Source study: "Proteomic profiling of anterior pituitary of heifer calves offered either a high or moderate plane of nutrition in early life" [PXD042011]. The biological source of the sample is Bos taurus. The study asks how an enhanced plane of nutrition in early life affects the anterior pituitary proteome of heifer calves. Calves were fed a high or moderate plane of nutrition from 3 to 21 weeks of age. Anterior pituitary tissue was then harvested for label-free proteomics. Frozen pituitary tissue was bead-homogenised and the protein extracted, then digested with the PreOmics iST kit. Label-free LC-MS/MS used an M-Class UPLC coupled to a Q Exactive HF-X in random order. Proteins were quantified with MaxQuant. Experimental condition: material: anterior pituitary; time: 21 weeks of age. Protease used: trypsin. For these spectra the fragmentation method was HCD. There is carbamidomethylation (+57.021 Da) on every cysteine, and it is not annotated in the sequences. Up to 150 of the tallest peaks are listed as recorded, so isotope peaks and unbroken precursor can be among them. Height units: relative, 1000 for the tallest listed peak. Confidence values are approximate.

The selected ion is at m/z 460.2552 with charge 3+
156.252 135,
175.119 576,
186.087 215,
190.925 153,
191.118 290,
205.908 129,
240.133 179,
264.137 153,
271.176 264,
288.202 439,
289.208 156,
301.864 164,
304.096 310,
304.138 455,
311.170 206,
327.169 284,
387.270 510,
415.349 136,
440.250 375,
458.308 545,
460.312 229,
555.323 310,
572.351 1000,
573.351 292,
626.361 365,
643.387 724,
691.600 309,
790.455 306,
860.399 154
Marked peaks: y1 175.119, internal AN 186.087, y2-NH3 271.176, y2 288.202, y2 M+1 289.208, y3 387.270, y4 458.308, y5-NH3 555.323, y5 572.351, y5 M+1 573.351, y6-NH3 626.361, y6 643.387, y7 790.455
Sequence: MSLSGLFANAVLR
Confidence in the match: 99%
Formula: C61H103N17O17S | Mass error: -0.1 ppm | Intensity explained: 61% | Bonds covered: 7 of 12 | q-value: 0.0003 | Stretches of unproven order: M1-L6